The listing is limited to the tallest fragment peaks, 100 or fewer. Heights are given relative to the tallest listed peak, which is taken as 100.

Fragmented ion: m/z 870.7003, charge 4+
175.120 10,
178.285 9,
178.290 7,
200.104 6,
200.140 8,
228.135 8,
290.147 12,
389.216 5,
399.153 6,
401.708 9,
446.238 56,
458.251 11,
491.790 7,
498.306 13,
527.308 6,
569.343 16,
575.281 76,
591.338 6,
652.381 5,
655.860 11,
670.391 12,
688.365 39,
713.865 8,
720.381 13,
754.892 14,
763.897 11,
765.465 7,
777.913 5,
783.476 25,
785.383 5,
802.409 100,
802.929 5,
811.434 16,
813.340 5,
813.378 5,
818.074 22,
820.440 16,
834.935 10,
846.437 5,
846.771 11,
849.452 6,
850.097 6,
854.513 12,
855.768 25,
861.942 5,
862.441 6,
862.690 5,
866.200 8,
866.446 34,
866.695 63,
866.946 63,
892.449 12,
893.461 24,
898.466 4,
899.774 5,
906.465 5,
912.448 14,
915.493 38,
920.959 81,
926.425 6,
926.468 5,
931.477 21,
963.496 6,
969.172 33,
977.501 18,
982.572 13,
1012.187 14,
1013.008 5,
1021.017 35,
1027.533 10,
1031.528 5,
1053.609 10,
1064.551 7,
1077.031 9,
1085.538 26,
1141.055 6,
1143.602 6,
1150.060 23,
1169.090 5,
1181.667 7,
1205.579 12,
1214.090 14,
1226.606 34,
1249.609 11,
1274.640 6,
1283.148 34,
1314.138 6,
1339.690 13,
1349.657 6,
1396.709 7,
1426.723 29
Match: AKNALATIAQAQEESLGDNKPADDLLNLEGVDR
How sure: confident, 99%
Modified residues: none
Formula: C146H243N43O55
Calculated monoisotopic mass: 3478.7540 Da
Precursor mass error: +5.2 ppm
Explained intensity: 92%
Backbone bonds with an ion: 27 of 32
Source protein: Transcription termination/antitermination protein NusA (nusA, P0AFF8)
Taxon: Escherichia coli
Order not shown by the fragments: A1-K2, N3-L5, P21-D23
Peak identities:
y1	175.120
int. AQ	200.104
b2	200.140
int. LN	228.135
y2	290.147
y3	389.216
int. PADD	399.153
y7^2	401.708
y4	446.238
y8^2	458.251
b10^2	491.790
b5	498.306
b11^2	527.308
b6	569.343
y5	575.281
b12^2	591.338
b7-H2O	652.381
b13^2	655.860
b7	670.391
y6	688.365
y13^2	713.865
b14^2	720.381
b15-H2O^2	754.892
b15^2	763.897
b8-H2O	765.465
y14^2	777.913
b8	783.476
y7-NH3	785.383
y7	802.409
b16-H2O^2	811.434
b24^3	818.074
b16^2	820.440
y15^2	834.935
b9	854.513
b25^3	855.768
p-H2O^4	866.200
p-NH3^4	866.446
p-NH3^4+i	866.695
p-NH3^4+2i	866.946
y16^2	892.449
b26^3	893.461
y8-NH3	898.466
y25^3	899.774
b18^2	906.465
y17-NH3^2	912.448
y8	915.493
y17^2	920.959
b27^3	931.477
b28^3	969.172
y18^2	977.501
b10	982.572
b29^3	1012.187
y19^2	1021.017
b20^2	1027.533
b11	1053.609
y20-NH3^2	1077.031
y20^2	1085.538
y21-H2O^2	1141.055
y10	1143.602
y21^2	1150.060
b23^2	1169.090
b12	1181.667
y22-NH3^2	1205.579
y22^2	1214.090
b24^2	1226.606
y23^2	1249.609
b25-NH3^2	1274.640
b25^2	1283.148
b26^2	1339.690
b27^2	1396.709
y13	1426.723

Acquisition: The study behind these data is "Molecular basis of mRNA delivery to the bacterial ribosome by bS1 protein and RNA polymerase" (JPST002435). Sample origin: Escherichia coli. Sample conditions: fraction: peptide SEC fraction 5. Protease: trypsin. The instrument was Orbitrap Fusion Lumos, and the fragmentation method was HCD.